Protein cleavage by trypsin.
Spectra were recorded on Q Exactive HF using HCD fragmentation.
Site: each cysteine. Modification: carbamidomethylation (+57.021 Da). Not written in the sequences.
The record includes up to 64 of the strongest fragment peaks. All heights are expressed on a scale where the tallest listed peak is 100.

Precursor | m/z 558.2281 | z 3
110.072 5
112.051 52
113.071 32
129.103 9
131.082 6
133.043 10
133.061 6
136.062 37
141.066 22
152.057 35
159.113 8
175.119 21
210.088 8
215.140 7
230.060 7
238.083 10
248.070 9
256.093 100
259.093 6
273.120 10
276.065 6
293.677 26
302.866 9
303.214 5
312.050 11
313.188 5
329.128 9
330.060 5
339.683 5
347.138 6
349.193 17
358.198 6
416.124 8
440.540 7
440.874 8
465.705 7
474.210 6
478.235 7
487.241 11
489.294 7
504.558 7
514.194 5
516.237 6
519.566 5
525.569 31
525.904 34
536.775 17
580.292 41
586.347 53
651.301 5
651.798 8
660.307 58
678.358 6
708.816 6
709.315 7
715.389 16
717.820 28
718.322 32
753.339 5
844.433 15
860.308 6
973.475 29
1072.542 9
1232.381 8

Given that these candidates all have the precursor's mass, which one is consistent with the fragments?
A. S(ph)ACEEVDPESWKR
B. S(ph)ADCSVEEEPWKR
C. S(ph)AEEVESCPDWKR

B. Matching b and y ions: 5 for A, 16 for B and 5 for C.

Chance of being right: 99%
Marked peaks:
m/z 133.043: immonium C(cam)
m/z 141.066: b2-H3PO4
m/z 175.119: y1
m/z 230.060: internal-CS-H2O
m/z 248.070: internal-CS
m/z 256.093: b3-H3PO4
m/z 259.093: internal-EE
m/z 276.065: internal-DC
m/z 293.677: y4 2+
m/z 303.214: y2
m/z 329.128: internal-CSV-H2O
m/z 347.138: internal-CSV
m/z 349.193: y5-H2O 2+
m/z 358.198: y5 2+
m/z 416.124: b4-H3PO4
m/z 440.540: y10 3+
m/z 440.874: y10 3+ M+1
m/z 478.235: y7-H2O 2+
m/z 487.241: y7 2+
m/z 489.294: y3
m/z 525.569: p-H3PO4 3+
m/z 525.904: p-H3PO4 3+ M+1
m/z 536.775: y8 2+
m/z 580.292: y9 2+
m/z 586.347: y4
m/z 651.301: y10-H2O 2+
m/z 651.798: y10-NH3 2+
m/z 660.307: y10 2+
m/z 708.816: y11-H2O 2+
m/z 709.315: y11-H2O 2+ M+1
m/z 715.389: y5
m/z 717.820: y11 2+
m/z 718.322: y11 2+ M+1
m/z 753.339: y12 2+
m/z 844.433: y6
m/z 860.308: b8-H3PO4
m/z 973.475: y7
m/z 1072.542: y8